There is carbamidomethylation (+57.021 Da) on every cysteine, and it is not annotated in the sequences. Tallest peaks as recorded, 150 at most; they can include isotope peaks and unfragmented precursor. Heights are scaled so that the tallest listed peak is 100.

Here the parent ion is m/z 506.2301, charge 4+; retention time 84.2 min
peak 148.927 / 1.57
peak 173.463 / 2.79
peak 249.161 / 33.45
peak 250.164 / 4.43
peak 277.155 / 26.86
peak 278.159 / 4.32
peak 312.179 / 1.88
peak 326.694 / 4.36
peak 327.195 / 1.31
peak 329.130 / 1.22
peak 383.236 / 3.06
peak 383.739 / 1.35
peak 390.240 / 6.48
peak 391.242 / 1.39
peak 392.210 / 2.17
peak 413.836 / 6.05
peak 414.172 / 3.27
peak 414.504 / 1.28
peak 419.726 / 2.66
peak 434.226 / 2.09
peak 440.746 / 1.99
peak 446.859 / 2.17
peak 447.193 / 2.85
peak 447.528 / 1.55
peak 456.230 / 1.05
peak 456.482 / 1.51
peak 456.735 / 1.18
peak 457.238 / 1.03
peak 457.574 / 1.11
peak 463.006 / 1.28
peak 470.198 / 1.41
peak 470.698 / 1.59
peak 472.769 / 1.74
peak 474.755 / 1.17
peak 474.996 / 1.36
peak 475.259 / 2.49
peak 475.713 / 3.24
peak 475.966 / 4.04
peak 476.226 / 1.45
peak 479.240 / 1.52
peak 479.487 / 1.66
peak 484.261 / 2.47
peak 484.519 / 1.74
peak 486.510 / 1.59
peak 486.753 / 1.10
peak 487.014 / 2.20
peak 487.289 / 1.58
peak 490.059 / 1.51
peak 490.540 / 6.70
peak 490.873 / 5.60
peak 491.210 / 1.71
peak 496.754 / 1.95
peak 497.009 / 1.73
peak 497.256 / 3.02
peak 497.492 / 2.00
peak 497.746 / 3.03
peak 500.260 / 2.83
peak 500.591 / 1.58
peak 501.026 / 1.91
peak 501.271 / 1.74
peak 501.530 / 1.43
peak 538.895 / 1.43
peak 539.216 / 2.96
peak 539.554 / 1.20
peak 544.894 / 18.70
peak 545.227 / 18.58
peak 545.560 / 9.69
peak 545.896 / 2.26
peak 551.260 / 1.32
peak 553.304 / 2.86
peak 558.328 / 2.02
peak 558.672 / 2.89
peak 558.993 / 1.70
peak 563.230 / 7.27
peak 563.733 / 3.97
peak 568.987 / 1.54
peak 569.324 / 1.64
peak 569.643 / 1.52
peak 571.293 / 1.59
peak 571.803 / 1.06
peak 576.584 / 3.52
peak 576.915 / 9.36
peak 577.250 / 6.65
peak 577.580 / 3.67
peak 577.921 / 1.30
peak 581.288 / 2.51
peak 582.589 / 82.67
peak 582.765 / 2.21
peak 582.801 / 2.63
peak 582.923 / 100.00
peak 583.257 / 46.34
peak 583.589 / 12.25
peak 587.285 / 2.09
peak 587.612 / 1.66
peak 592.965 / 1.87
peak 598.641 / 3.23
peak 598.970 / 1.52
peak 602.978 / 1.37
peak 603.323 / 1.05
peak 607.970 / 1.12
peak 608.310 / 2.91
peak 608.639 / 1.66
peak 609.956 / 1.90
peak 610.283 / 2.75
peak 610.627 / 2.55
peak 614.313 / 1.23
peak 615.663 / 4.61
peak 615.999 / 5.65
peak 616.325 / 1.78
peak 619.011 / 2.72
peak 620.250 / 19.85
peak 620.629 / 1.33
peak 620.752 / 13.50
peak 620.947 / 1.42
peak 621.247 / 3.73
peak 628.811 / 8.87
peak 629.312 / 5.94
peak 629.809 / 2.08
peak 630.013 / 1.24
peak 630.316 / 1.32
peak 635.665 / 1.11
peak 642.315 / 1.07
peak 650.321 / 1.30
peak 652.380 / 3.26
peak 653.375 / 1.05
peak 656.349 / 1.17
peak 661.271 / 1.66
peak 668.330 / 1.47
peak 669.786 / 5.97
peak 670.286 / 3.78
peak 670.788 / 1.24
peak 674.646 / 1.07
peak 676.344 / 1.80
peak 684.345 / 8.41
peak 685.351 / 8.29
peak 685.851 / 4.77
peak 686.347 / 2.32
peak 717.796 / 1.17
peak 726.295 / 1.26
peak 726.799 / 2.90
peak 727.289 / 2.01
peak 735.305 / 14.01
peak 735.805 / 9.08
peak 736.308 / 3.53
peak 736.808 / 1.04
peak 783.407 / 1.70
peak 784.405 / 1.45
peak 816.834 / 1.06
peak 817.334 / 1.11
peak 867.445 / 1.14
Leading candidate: YILYMVNGEGHASCDHR (99%)
Explained intensity: 69%
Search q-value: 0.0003
Organism: Mus musculus
Neutral mass: 2020.891 Da
Residues the ladder does not order: Y1-I2, G8-E9, G10-D15, H16-R17
Peak annotations: 249.161 [a(2)], 250.164 [a(2) iso1], 277.155 [b(2)], 278.159 [b(2) iso1], 312.179 [y(2)], 390.240 [b(3)], 391.242 [b(3) iso1], 413.836 [y(11)(3+)], 414.172 [y(11)(3+) iso1], 414.504 [y(11)(3+) iso2], 446.859 [y(12)(3+)], 447.193 [y(12)(3+) iso1], 447.528 [y(12)(3+) iso2], 470.198 [y(8)(2+)], 470.698 [y(8)(2+) iso1], 490.540 [y(13)(3+)], 490.873 [y(13)(3+) iso1], 491.210 [y(13)(3+) iso2], 544.894 [y(14)(3+)], 545.227 [y(14)(3+) iso1], 545.560 [y(14)(3+) iso2], 545.896 [y(14)(3+) iso3], 553.304 [b(4)], 563.230 [y(10)(2+)], 563.733 [y(10)(2+) iso1], 582.589 [y(15)(3+)], 582.923 [y(15)(3+) iso1], 583.257 [y(15)(3+) iso2], 583.589 [y(15)(3+) iso3], 620.250 [y(11)(2+)], 620.752 [y(11)(2+) iso1], 656.349 [a(5)], 661.271 [y(12)-NH3(2+)], 669.786 [y(12)(2+)], 670.286 [y(12)(2+) iso1], 670.788 [y(12)(2+) iso2], 684.345 [b(5)], 726.295 [y(13)-H2O(2+)], 726.799 [y(13)-NH3(2+)], 727.289 [y(6)-H2O], 735.305 [y(13)(2+)], 735.805 [y(13)(2+) iso1], 736.308 [y(13)(2+) iso2], 736.808 [y(13)(2+) iso3], 783.407 [b(6)], 784.405 [b(6) iso1], 816.834 [y(14)(2+)], 817.334 [y(14)(2+) iso1]

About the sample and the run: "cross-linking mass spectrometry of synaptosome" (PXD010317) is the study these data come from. The sample was prepared from Mus musculus. Conditions of this sample: run type: fraction series; strain: C57BL/6; material: cerebellum; extract: synaptosome fraction; treatment: DSSO cross-linking; fraction: SCX fraction 19. Proteins were digested with trypsin. MS2 spectra: CID, acquired on LTQ Orbitrap Elite.